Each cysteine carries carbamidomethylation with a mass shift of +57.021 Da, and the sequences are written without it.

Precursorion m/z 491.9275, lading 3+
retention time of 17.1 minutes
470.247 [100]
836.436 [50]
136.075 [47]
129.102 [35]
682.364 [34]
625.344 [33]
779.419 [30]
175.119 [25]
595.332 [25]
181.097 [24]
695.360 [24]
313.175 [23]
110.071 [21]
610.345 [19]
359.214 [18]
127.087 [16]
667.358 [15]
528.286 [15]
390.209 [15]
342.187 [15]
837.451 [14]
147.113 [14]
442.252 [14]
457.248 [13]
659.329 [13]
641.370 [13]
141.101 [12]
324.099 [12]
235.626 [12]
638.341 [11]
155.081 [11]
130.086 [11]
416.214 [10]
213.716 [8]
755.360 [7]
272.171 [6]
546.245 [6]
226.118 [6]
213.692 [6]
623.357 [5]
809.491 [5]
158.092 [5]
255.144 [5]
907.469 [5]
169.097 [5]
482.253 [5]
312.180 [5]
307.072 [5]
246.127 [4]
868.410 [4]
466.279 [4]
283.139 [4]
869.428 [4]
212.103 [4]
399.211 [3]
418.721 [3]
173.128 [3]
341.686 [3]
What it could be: {"RGGAQPAGPGPANAPR": "confident, 99%"}
Formula: C61H100N24O19
Calculated mass: 1472.7597 Da
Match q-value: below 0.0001
From protein: dynamin GTPase (DPMN_149681, A0A9D4J4X5)
Position in protein: 784-799
Organism: Dreissena polymorpha
Neutral mass: 1472.761 Da
Residues the ladder does not order: G2-A4, N13-A14
Ions assigned:
470.247 [100] b5+
836.436 [50] y9+
136.075 [47] unassigned
129.102 [35] unassigned
682.364 [34] y7+
625.344 [33] y6+
779.419 [30] y8+
175.119 [25] y1+
595.332 [25] unassigned
181.097 [24] unassigned
695.360 [24] b8+
313.175 [23] y6++
110.071 [21] unassigned
610.345 [19] a7+
359.214 [18] unassigned
127.087 [16] int GP-CO
667.358 [15] a8+
528.286 [15] y5+
390.209 [15] y8++
342.187 [15] b4+
837.451 [14] unassigned
147.113 [14] unassigned
442.252 [14] a5+
457.248 [13] y4+
659.329 [13] y15++
641.370 [13] unassigned
141.101 [12] int PA-CO
324.099 [12] unassigned
235.626 [12] b5++
638.341 [11] b7+
155.081 [11] int GP
130.086 [11] unassigned
416.214 [10] b10-H2O++
213.716 [8] unassigned
755.360 [7] unassigned
272.171 [6] y2+
546.245 [6] unassigned
226.118 [6] int QP
213.692 [6] unassigned
623.357 [5] unassigned
809.491 [5] unassigned
158.092 [5] y1-NH3+
255.144 [5] y2-NH3+
907.469 [5] y10+
169.097 [5] int PA
482.253 [5] unassigned
312.180 [5] unassigned
307.072 [5] unassigned
246.127 [4] unassigned
868.410 [4] unassigned
466.279 [4] unassigned
283.139 [4] int PAN
869.428 [4] unassigned
212.103 [4] int GPG
399.211 [3] unassigned
418.721 [3] y9++
173.128 [3] unassigned
341.686 [3] y7++

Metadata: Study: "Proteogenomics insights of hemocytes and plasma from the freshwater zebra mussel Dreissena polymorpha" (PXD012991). The sample was taken from Dreissena polymorpha. Protease for the digest: trypsin. Run on Q Exactive.